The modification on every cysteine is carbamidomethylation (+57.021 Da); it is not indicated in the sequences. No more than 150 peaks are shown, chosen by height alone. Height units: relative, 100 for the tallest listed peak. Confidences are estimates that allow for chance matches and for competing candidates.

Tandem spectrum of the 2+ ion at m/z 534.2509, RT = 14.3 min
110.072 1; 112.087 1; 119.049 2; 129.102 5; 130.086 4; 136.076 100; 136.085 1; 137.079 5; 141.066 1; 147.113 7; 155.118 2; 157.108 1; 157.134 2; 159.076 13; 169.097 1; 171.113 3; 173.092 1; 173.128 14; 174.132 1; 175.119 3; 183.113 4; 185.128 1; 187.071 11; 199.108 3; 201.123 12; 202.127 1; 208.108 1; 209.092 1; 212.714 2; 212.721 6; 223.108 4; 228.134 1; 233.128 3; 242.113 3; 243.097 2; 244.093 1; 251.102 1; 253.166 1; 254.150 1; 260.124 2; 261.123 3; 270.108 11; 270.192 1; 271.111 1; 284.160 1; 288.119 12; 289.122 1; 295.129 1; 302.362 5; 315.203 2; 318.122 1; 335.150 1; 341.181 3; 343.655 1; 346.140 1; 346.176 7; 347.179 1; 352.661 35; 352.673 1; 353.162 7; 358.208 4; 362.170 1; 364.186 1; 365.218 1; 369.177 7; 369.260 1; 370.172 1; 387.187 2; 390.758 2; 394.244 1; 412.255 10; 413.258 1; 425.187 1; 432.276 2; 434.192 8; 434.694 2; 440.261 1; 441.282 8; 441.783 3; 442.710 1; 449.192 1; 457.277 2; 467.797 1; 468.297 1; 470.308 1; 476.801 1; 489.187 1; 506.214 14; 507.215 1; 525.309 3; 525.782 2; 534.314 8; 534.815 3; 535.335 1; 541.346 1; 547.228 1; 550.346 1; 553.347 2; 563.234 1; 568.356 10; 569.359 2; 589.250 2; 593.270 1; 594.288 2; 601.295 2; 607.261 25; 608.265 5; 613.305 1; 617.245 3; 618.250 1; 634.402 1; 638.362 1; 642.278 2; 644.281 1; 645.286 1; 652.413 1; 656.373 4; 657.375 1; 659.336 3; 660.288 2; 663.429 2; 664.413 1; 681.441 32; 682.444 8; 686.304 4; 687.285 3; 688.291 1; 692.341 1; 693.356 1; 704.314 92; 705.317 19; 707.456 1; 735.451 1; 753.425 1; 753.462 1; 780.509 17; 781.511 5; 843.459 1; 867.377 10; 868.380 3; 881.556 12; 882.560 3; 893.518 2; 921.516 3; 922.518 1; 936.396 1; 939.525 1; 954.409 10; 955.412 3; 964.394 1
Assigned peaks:
112.087 → imm(R-NH3)
136.076 → imm(Y)
137.079 → imm(Y) 13C
141.066 → TG-H2O internal
157.108 → y1-H2O+
159.076 → TG internal
171.113 → PT-CO internal
173.128 → a2+
174.132 → a2+ 13C
175.119 → y1+
183.113 → b2-H2O+
199.108 → PT internal
201.123 → b2+
202.127 → b2+ 13C
223.108 → SY-CO internal
233.128 → YP-CO internal
251.102 → SY internal
261.123 → YP internal
295.129 → y5-H2O++
318.122 → y2-NH3+
335.150 → y2+
343.655 → y6-H2O++
346.176 → b3-H2O+
347.179 → b3-H2O+ 13C
352.661 → y6++
353.162 → y6++ 13C
362.170 → YPT internal
364.186 → b3+
370.172 → PTGN internal
425.187 → y7-H2O++
434.192 → y7++
434.694 → y7++ 13C
449.192 → y3+
489.187 → y4-NH3+
506.214 → y4+
507.215 → y4+ 13C
589.250 → y5-H2O+
601.295 → b6-H2O+
607.261 → y5+
608.265 → y5+ 13C
686.304 → y6-H2O+
687.285 → y6-NH3+
688.291 → y6-NH3+ 13C
704.314 → y6+
705.317 → y6+ 13C
867.377 → y7+
868.380 → y7+ 13C
936.396 → y8-H2O+
954.409 → y8+
955.412 → y8+ 13C
Peptide call: LSYPTGNCR (confidence 99%)
Formula: C44H70N14O15S
Calculated monoisotopic mass: 1066.4866 Da
Matched intensity: 60%
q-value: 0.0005
Specificity: one end was not made by the enzyme

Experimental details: The biological material was derived from Legionella pneumophila. Protein digestion was performed with trypsin. These are HCD spectra acquired on Q Exactive.